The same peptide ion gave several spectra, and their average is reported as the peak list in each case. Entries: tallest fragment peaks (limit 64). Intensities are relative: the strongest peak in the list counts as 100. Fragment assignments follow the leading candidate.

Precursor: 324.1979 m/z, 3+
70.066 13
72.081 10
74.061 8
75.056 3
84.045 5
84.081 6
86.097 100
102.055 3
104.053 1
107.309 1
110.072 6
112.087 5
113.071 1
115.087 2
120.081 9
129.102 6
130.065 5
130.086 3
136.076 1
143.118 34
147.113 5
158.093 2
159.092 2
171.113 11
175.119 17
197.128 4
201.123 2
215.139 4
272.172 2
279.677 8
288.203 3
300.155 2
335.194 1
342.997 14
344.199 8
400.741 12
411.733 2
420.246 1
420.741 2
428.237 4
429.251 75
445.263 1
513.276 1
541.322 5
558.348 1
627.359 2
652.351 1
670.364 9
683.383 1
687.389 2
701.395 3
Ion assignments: 175.119 is y1, 445.263 is y3, 558.348 is y4, 279.677 is y4(2+), 687.389 is y5, 344.199 is y5(2+), 400.741 is y6(2+), 429.251 is y7(2+), 171.113 is b2, 158.093 is y1-NH3, 428.237 is y3-NH3, 541.322 is y4-NH3, 670.364 is y5-NH3, 335.194 is y5-H2O(2+), 420.246 is y7-H2O(2+), 420.741 is y7-NH3(2+), 143.118 is a2, 300.155 is int(GIE), 513.276 is int(EINR), 84.045 is imm. E-H2O, 86.097 is imm. L/I, 102.055 is imm. E, 112.087 is imm. R-NH3
Putative peptide: LGIEINRR, probability 0.99
Modifications: none
Molecular formula: C41H75N15O12
Monoisotopic mass: 969.5720 Da
Explained intensity: 72%
Protein's organism: Escherichia coli
Order taken from the database: N6-R7

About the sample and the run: Taxon: Escherichia coli. Note that fragmentation was by HCD.